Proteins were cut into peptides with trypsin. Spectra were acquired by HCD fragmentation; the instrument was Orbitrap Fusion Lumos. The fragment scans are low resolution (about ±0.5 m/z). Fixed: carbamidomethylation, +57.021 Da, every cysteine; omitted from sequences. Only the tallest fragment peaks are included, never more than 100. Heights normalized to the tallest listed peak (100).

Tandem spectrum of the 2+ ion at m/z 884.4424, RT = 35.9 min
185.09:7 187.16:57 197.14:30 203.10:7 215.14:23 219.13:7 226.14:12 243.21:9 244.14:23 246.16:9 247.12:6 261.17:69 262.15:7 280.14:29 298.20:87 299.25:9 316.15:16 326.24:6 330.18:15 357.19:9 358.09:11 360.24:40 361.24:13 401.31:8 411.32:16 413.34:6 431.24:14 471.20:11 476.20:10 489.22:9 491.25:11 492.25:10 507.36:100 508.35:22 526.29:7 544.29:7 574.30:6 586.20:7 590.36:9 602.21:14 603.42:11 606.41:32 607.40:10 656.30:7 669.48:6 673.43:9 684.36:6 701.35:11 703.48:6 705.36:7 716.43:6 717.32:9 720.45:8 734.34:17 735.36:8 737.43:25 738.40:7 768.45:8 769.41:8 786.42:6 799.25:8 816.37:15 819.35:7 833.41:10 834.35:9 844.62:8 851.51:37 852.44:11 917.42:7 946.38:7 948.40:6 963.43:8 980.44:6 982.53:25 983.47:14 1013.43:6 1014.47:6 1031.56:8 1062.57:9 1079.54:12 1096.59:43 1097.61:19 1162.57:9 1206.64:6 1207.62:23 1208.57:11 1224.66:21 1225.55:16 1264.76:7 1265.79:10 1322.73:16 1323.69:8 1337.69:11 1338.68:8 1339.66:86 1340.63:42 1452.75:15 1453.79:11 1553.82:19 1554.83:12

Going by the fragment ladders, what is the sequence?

A neutral mass of 1766.870 Da follows from the precursor at m/z 884.4424 with charge 2+.

y ladder, starting at 19.018 for water plus a proton, read from the C-terminus:
y2 261.17: +242.15 = possibly E + L/I, or K/Q + N (order not shown)
y3 360.24: +99.07 = V
y4 507.36: +147.12 = F
y5 606.41: +99.05 = V
y6 737.43: +131.02 = M
y7 851.51: +114.08 = N
y8 982.53: +131.02 = M
y9 1096.59: +114.06 = N
y10 1224.66: +128.07 = K/Q
y11 1339.66: +115.00 = D
y12 1452.75: +113.09 = L/I
y13 1553.82: +101.07 = T
Step from the final y ion to the whole peptide (MH+): 214.06 = possibly D + V, or L/I + T (order not shown)

b series from the N-terminal end, starting value H+ (1.007):
b2 215.14: +214.13 = possibly D + V, or L/I + T (order not shown)
b3 316.15: +101.01 = T
b5 544.29: +228.14 = possibly D + L/I, or E + V, or M + P, or N + N (order not shown)
b7 786.42: +242.13 = possibly E + L/I, or K/Q + N (order not shown)
b8 917.42: +131.00 = M
b9 1031.56: +114.14 = N
b10 1162.57: +131.01 = M

Reading, N- to C-terminus: (214.13 Da)TLD(K/Q)NMNMVFV(242.15 Da) (unresolved stretches are given as masses). Leu and Ile weigh the same, so both are written L.

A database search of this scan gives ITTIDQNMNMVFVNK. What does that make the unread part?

IT weighs 214.132, for the gap of 214.13.
NK weighs 242.138, for the gap of 242.15.
Total: 1766.870 Da calculated, 1766.870 Da from the precursor.

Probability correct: 0.99
Ion assignments:
187.16 a2
197.14 b2-H2O
215.14 b2
243.21 y2-H2O
244.14 y2-NH3
261.17 y2
298.20 b3-H2O
316.15 b3
360.24 y3
361.24 y3 M+1
401.31 a4
411.32 b4-H2O
507.36 y4
508.35 y4 M+1
526.29 b5-H2O
544.29 b5
606.41 y5
607.40 y5 M+1
720.45 y6-NH3
737.43 y6
738.40 y6 M+1
768.45 b7-H2O
769.41 b7-NH3
786.42 b7
851.51 y7
852.44 y7 M+1
917.42 b8
982.53 y8
983.47 y8 M+1
1013.43 b9-H2O
1031.56 b9
1079.54 y9-NH3
1096.59 y9
1097.61 y9 M+1
1162.57 b10
1206.64 y10-H2O
1207.62 y10-NH3
1208.57 y10-NH3 M+1
1224.66 y10
1225.55 y10 M+1
1339.66 y11
1340.63 y11 M+1
1452.75 y12
1453.79 y12 M+1
1553.82 y13
1554.83 y13 M+1